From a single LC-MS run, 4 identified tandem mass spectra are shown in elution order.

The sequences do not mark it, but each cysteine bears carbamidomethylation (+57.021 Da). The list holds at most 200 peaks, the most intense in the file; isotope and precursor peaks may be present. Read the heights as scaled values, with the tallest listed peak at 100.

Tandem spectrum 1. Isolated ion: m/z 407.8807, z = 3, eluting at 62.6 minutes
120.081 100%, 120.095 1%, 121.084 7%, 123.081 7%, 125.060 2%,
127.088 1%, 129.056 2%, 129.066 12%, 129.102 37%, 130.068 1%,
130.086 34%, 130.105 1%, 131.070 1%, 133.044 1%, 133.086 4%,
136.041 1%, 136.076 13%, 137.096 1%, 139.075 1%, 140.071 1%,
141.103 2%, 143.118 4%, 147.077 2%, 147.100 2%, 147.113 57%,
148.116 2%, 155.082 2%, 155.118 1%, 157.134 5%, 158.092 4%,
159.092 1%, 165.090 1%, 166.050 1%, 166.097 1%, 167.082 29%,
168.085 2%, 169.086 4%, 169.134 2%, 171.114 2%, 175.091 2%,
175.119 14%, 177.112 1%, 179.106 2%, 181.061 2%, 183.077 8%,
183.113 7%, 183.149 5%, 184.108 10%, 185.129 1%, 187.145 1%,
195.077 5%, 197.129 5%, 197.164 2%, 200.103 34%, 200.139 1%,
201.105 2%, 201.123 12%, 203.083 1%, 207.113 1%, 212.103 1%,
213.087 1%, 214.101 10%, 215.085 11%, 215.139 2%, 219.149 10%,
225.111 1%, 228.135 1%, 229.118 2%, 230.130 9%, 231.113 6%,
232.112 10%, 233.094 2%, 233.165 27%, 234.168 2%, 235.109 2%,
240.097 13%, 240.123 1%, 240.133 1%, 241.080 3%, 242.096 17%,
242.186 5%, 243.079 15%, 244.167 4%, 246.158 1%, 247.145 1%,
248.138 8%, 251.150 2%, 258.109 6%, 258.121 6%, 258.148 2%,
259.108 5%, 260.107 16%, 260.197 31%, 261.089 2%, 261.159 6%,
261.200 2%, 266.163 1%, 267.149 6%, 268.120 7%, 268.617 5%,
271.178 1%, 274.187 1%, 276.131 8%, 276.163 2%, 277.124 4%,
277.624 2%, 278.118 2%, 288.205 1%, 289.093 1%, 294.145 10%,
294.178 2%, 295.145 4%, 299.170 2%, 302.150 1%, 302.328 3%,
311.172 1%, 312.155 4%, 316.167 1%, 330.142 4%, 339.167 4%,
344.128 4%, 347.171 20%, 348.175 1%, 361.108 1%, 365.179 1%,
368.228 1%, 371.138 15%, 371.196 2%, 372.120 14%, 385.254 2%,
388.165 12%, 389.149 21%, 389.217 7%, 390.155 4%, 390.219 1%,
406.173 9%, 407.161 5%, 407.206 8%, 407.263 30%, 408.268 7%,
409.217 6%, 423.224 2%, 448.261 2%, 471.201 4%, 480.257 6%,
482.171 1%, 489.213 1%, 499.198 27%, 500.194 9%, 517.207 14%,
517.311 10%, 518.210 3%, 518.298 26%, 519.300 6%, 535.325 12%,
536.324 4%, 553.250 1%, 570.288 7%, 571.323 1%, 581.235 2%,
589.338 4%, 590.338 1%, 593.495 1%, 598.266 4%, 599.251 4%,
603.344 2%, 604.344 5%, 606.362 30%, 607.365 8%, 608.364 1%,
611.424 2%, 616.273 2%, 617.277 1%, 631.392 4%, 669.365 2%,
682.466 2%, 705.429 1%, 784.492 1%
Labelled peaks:
| m/z | ion |
|---|---|
| 120.081 | imm F |
| 121.084 | imm F+i |
| 129.102 | y1-H2O |
| 130.086 | y1-NH3 |
| 130.105 | y1-H2O+i |
| 143.118 | internal VA-CO |
| 147.113 | y1 |
| 148.116 | y1+i |
| 171.114 | internal VA |
| 200.103 | internal AQ |
| 200.139 | internal QV-CO |
| 201.105 | internal AQ+i |
| 228.135 | internal QV |
| 232.112 | a2 |
| 233.094 | internal ME-CO |
| 233.165 | internal FL-CO |
| 234.168 | internal FL-CO+i |
| 240.097 | internal EQ-H2O |
| 242.096 | b2-H2O |
| 242.186 | y2-H2O |
| 243.079 | b2-NH3 |
| 258.109 | internal EQ |
| 260.107 | b2 |
| 260.197 | y2 |
| 261.089 | internal ME |
| 261.159 | internal FL |
| 261.200 | y2+i |
| 299.170 | internal QVA |
| 347.171 | internal AQF |
| 348.175 | internal AQF+i |
| 371.138 | b3-H2O |
| 372.120 | b3-NH3 |
| 389.149 | b3 |
| 389.217 | internal QFL |
| 390.155 | b3+i |
| 390.219 | internal QFL+i |
| 489.213 | a4 |
| 499.198 | b4-H2O |
| 517.207 | b4 |
| 517.311 | y4-H2O |
| 518.210 | b4+i |
| 518.298 | y4-NH3 |
| 519.300 | y4-NH3+i |
| 535.325 | y4 |
| 536.324 | y4+i |
| 589.338 | y5-NH3 |
| 590.338 | y5-NH3+i |
| 598.266 | b5-H2O |
| 599.251 | b5-NH3 |
| 606.362 | y5 |
| 607.365 | y5+i |
| 608.364 | y5+2i |
| 616.273 | b5 |
| 617.277 | b5+i |
| 705.429 | y6 |
What it could be:
1. QMEQVAQFLK [99%]
Formula: C54H88N14O16S; Theoretical neutral mass: 1220.6223 Da; Bonds covered: 7 of 9; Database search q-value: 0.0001; Neutral mass: 1220.620 Da

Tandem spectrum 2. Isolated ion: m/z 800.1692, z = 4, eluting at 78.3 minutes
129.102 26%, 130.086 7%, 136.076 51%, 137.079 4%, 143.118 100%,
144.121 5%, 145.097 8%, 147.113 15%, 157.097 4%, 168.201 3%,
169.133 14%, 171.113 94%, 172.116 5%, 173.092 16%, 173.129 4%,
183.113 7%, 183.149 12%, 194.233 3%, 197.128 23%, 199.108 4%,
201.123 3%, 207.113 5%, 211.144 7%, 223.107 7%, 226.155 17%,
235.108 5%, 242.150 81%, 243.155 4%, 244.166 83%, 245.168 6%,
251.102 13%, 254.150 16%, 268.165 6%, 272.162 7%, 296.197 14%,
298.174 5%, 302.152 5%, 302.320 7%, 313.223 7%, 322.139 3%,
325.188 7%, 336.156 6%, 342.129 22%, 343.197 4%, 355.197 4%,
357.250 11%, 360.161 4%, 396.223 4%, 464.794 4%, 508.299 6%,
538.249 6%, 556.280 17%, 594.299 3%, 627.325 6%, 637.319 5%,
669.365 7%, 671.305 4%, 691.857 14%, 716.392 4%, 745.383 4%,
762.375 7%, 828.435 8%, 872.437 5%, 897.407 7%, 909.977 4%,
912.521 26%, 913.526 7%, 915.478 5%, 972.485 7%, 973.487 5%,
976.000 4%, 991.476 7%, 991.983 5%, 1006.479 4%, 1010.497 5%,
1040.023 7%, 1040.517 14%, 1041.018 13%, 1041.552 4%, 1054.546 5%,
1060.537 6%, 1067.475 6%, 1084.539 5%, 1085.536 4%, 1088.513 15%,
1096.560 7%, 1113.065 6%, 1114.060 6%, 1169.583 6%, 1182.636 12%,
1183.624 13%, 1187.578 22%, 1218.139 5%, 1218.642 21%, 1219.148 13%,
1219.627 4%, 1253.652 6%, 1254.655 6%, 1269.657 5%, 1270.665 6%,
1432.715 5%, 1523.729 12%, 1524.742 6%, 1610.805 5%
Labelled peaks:
| m/z | ion |
|---|---|
| 129.102 | y1-H2O |
| 130.086 | y1-NH3 |
| 136.076 | imm Y |
| 137.079 | imm Y+i |
| 143.118 | a2 |
| 144.121 | a2+i |
| 145.097 | internal TA-CO |
| 147.113 | y1 |
| 169.133 | internal PV-CO |
| 171.113 | b2 |
| 172.116 | b2+i |
| 173.092 | internal TA |
| 173.129 | internal VT-CO |
| 183.113 | internal VT-H2O |
| 183.149 | internal PL-CO |
| 197.128 | internal PV |
| 201.123 | internal VT |
| 207.113 | internal AY-CO |
| 211.144 | internal PL |
| 223.107 | internal YS-CO |
| 226.155 | y2-H2O |
| 235.108 | internal AY |
| 242.150 | b3 |
| 243.155 | b3+i |
| 244.166 | y2 |
| 245.168 | y2+i |
| 251.102 | internal YS |
| 254.150 | internal AVT-H2O |
| 268.165 | internal PLG |
| 272.162 | internal AVT |
| 296.197 | internal PVV |
| 298.174 | internal SPL |
| 322.139 | internal AYS |
| 336.156 | internal TAY |
| 342.129 | internal PED |
| 343.197 | internal AVTA |
| 355.197 | internal KPE |
| 357.250 | y3 |
| 360.161 | internal VME |
| 538.249 | internal PEDPV |
| 556.280 | internal PVVME |
| 627.325 | y11²⁺ |
| 637.319 | internal PEDPVV |
| 669.365 | internal PVVMEI |
| 745.383 | b8-H2O |
| 912.521 | y8 |
| 913.526 | y8+i |
| 1113.065 | y20²⁺ |
| 1218.139 | y22²⁺ |
| 1253.652 | y11 |
| 1254.655 | y11+i |
What it could be:
1. GIAVTAYSPLGSPDRPYAKPEDPVVMEIPK [90%]
Formula: C145H229N35O44S; Theoretical neutral mass: 3196.6478 Da; Bonds covered: 9 of 29; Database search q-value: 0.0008; Neutral mass: 3196.648 Da

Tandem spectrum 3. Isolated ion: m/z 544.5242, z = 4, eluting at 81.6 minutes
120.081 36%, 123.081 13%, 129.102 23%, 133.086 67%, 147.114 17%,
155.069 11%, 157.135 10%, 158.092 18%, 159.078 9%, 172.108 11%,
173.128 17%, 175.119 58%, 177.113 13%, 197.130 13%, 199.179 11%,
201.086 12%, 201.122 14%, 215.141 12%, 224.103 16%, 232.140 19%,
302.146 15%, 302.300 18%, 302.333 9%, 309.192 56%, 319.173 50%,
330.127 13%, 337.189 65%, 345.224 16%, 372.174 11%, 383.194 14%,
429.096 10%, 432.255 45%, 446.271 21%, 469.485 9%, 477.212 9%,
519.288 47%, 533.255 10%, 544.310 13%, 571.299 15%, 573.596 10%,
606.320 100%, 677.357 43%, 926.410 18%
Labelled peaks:
| m/z | ion |
|---|---|
| 158.092 | y1-NH3 |
| 159.078 | internal AS |
| 172.108 | a2 |
| 173.128 | internal SL-CO |
| 175.119 | y1 |
| 201.086 | internal AE |
| 201.122 | internal SL |
| 232.140 | y2 |
| 302.146 | y3-NH3 |
| 319.173 | y3 |
| 330.127 | internal AEE |
| 372.174 | internal EEL |
| 432.255 | y4 |
| 519.288 | y5 |
| 606.320 | y6 |
| 677.357 | y7 |
| 926.410 | b8-NH3 |
What it could be:
1. QADLEKEELAEELASSLSGR [90%]
Formula: C90H151N25O37; Theoretical neutral mass: 2174.0703 Da; Bonds covered: 7 of 19; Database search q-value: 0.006; Neutral mass: 2174.068 Da

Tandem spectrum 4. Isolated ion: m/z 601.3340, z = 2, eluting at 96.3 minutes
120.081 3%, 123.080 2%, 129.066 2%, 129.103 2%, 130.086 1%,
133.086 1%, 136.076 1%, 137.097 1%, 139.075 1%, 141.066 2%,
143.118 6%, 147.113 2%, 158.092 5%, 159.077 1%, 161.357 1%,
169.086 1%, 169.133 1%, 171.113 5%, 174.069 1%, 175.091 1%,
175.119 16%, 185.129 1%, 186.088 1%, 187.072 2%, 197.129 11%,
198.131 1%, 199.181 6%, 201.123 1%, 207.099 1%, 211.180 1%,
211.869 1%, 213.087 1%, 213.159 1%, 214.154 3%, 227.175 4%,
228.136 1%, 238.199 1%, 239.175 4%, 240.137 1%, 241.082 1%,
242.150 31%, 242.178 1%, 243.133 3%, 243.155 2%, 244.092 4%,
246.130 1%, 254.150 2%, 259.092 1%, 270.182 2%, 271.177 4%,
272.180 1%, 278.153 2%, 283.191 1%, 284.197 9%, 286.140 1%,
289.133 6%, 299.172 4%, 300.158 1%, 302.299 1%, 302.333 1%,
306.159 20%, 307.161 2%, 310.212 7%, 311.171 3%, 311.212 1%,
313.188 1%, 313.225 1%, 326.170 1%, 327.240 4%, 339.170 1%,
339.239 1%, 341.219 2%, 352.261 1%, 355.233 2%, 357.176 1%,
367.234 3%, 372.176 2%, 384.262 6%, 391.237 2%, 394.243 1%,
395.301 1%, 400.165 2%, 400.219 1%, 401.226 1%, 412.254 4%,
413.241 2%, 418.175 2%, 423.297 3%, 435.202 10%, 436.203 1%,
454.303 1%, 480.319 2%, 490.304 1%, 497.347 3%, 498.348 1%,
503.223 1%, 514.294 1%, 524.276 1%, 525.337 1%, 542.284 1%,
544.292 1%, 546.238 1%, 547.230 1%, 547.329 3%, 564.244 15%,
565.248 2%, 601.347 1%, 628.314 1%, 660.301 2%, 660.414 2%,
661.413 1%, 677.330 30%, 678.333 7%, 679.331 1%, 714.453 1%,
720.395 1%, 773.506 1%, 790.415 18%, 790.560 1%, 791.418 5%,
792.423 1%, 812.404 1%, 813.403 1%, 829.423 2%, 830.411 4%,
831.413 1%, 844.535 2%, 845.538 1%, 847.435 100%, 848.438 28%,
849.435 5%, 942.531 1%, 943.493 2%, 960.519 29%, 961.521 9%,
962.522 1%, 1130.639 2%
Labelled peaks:
| m/z | ion |
|---|---|
| 129.066 | b2 |
| 143.118 | internal GL-CO |
| 158.092 | y1-NH3 |
| 171.113 | internal GL |
| 175.119 | y1 |
| 199.181 | internal LL-CO |
| 214.154 | a3 |
| 227.175 | internal LL |
| 241.082 | internal EE-H2O |
| 242.150 | b3 |
| 243.133 | internal LE |
| 243.155 | b3+i |
| 259.092 | internal EE |
| 284.197 | internal GLL |
| 289.133 | y2-NH3 |
| 306.159 | y2 |
| 307.161 | y2+i |
| 327.240 | a4 |
| 339.170 | y5²⁺ |
| 341.219 | internal GLLG |
| 355.233 | b4 |
| 372.176 | internal LEE |
| 384.262 | a5 |
| 394.243 | b5-H2O |
| 412.254 | b5 |
| 413.241 | internal GLLE |
| 418.175 | y3-NH3 |
| 435.202 | y3 |
| 436.203 | y3+i |
| 497.347 | a6 |
| 498.348 | a6+i |
| 525.337 | b6 |
| 546.238 | y4-H2O |
| 564.244 | y4 |
| 565.248 | y4+i |
| 660.301 | y5-NH3 |
| 677.330 | y5 |
| 678.333 | y5+i |
| 679.331 | y5+2i |
| 790.415 | y6 |
| 791.418 | y6+i |
| 792.423 | y6+2i |
| 829.423 | y7-H2O |
| 830.411 | y7-NH3 |
| 831.413 | y7-NH3+i |
| 847.435 | y7 |
| 848.438 | y7+i |
| 849.435 | y7+2i |
| 943.493 | y8-NH3 |
| 960.519 | y8 |
| 961.521 | y8+i |
| 962.522 | y8+2i |
What it could be:
1. AGLLGLLEEMR [99%]
Formula: C52H92N14O16S; Theoretical neutral mass: 1200.6536 Da; Bonds covered: 9 of 10; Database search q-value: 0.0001; Neutral mass: 1200.653 Da

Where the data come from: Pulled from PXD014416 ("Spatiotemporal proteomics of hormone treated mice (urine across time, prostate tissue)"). Sample organism: Mus musculus. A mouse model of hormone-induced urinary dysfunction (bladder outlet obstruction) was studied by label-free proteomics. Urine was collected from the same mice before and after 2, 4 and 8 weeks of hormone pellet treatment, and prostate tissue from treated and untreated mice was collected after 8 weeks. Recorded for this sample: material: prostate; treatment: untreated; time: 8 weeks. Proteolysis: trypsin. Acquisition: HCD on Q Exactive.